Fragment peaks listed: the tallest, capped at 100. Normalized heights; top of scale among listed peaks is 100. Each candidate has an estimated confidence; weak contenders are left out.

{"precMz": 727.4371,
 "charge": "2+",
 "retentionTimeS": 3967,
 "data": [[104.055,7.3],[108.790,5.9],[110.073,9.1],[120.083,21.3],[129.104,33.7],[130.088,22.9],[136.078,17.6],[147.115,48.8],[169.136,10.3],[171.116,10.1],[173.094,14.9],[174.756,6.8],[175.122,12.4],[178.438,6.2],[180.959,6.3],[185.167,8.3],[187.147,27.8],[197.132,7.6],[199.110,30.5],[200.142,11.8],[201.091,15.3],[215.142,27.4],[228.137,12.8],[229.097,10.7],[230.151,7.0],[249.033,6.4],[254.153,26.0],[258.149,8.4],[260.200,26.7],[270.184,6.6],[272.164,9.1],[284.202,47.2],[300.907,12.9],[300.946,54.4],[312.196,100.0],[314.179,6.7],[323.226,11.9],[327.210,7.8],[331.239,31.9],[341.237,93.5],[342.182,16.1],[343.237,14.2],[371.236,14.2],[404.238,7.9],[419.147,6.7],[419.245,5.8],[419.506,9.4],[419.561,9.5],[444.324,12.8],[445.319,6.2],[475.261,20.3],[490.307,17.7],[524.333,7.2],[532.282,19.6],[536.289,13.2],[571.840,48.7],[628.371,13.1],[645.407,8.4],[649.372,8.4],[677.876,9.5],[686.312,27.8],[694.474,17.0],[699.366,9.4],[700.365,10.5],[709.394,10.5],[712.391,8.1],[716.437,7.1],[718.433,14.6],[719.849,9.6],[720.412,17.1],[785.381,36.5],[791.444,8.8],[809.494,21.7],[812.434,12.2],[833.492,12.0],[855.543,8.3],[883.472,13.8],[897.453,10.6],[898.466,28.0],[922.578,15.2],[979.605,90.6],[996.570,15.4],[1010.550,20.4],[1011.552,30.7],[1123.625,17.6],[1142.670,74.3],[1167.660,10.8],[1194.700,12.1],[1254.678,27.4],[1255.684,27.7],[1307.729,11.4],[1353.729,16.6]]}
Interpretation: [Formyl]-VALYGIDHLIALK
How sure: strong, 90%
Modifications: formylation on the N-terminus
Elemental formula: C69H112N16O18
Intensity explained: 45%
Bonds covered: 11 of 12
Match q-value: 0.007
Measured neutral mass: 1452.860 Da
Annotation:
ion	m/z
immonium H	110.073
y1-H2O	129.104
y1-NH3	130.088
immonium Y	136.078
y1	147.115
a2	171.116
b2	199.110
y2	260.200
a3	284.202
b3	312.196
y3	331.239
y4	444.324
b4	475.261
y9++	490.307
b5	532.282
y10++	571.840
y11++	628.371
y6	694.474
p-H2O++	718.433
y7	809.494
b8	897.453
y8	922.578
y9	979.605
b9	1010.550
b10	1123.625
y10	1142.670

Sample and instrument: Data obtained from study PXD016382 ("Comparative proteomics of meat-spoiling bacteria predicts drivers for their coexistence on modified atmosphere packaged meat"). Experimental condition: material: bacterial cells; medium: meat simulation medium; time: exponential growth phase. Protease used: trypsin. Setup: Q Exactive HF-X, HCD.